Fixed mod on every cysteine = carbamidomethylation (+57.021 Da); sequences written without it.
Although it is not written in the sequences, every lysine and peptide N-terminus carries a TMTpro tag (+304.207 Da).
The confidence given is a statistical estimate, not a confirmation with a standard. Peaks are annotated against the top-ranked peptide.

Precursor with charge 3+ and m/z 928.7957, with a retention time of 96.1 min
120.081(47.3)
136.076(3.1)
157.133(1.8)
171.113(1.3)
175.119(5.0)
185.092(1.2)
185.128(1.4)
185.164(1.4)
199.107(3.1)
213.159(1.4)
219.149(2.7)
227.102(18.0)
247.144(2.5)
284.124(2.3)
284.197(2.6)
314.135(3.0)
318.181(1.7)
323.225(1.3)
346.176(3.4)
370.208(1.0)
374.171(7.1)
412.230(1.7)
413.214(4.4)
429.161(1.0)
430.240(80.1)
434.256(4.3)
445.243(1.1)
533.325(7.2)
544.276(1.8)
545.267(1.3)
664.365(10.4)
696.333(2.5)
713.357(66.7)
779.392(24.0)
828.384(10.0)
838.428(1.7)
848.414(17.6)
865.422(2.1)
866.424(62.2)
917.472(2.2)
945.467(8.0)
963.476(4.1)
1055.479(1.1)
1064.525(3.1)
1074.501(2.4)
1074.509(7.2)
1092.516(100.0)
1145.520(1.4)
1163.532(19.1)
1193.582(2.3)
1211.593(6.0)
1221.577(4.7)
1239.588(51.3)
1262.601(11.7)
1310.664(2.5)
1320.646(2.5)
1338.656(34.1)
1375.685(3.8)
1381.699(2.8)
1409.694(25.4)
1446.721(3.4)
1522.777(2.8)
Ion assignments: {"y1 +R": 175.12, "y4 +PSA": 430.24, "y5 +D": 545.27, "y7 +PA": 713.36, "y8 +D": 828.38, "y11 +AYT": 1163.53, "y12 +V": 1262.60, "y13 +I": 1375.69, "y14 +A": 1446.72, "b1 +E": 434.26, "b2 +V": 533.33, "b3 +M": 664.37, "b4 +D": 779.39, "b5 +S": 866.42, "b6 +P": 963.48, "b7 +E": 1092.52, "b8 +F": 1239.59, "b9 +V": 1338.66, "b10 +A": 1409.69, "b11 +I": 1522.78, "y4-H2O": 412.23, "y4-NH3": 413.21, "y7-NH3": 696.33, "y11-H2O": 1145.52, "b5-H2O": 848.41, "b6-H2O": 945.47, "b7-H2O": 1074.51, "b8-H2O": 1221.58, "b9-H2O": 1320.65, "a5": 838.43, "a7": 1064.53, "a8": 1211.59, "a9": 1310.66, "a10": 1381.70, "int. AI-CO": 157.13, "int. VA": 171.11, "int. SP": 185.09, "int. AI": 185.13, "int. IV-CO": 185.16, "int. PE-CO": 199.11, "int. IV": 213.16, "int. FV-CO": 219.15, "int. PE": 227.10, "int. FV": 247.14, "int. DPA": 284.12, "int. VAI": 284.20, "int. SPE": 314.14, "int. FVA": 318.18, "int. PEF": 374.17, "int. DSPE": 429.16, "int. PEFVA": 544.28, "imm. F": 120.08, "imm. Y": 136.08}
Interpretation: EVMDSPEFVAIVAYTDPADPSAR
Match confidence: confident
Calculated mass: 2783.3649 Da | Share of listed intensity explained: 98% | Bonds covered: 17 of 22 | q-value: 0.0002

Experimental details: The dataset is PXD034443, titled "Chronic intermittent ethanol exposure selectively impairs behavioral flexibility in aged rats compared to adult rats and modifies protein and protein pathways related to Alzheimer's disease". The sample is from Rattus norvegicus. Experimental condition: material: hippocampus; time: aged (70 weeks old at start); tmt mix: ethanol gavage and water gavage rats; fraction: 16. Enzyme: trypsin. Instrument | Q Exactive HF.